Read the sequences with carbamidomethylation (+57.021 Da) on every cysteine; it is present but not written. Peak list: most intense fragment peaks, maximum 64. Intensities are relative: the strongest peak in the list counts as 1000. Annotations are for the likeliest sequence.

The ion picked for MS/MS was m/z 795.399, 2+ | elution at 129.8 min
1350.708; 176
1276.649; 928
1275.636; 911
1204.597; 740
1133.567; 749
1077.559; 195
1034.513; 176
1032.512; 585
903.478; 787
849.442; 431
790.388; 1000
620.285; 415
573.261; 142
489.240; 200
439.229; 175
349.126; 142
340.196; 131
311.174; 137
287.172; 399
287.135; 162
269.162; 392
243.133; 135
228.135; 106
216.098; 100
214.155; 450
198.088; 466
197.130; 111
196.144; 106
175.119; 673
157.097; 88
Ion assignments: [(790.388, "y8+"), (1276.649, "y13+ iso1"), (1275.636, "y13+"), (903.478, "y9+"), (1133.567, "y11+"), (1204.597, "y12+"), (175.119, "y1+"), (1032.512, "y10+"), (198.088, "b3-H2O+"), (620.285, "y6+"), (489.240, "y5+"), (439.229, "b6-H2O+"), (243.133, "internal EL"), (228.135, "internal GVA"), (216.098, "b3+"), (157.097, "internal GV")]
Assignment: GTGVAATELGLMAGADR
Confidence: secure
Elemental formula: C65H112N20O24S
Theoretical neutral mass: 1588.7879 Da
Bond coverage: 10 of 16
Species: Pseudomonas aeruginosa
Observed mass: 1588.783 Da
Residues whose order the peaks leave open: G1-G3, G10-L11, A13-D16

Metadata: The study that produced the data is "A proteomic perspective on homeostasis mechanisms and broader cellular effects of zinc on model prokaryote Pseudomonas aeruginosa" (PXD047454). The biological source of the sample is Pseudomonas aeruginosa PAO1. Conditions of this sample: material: cells; medium: M9 minimal medium; time: 16 h (mid-log phase). The peptides come from proteins digested with trypsin. The mass spectrometer used for acquisition was Q Exactive.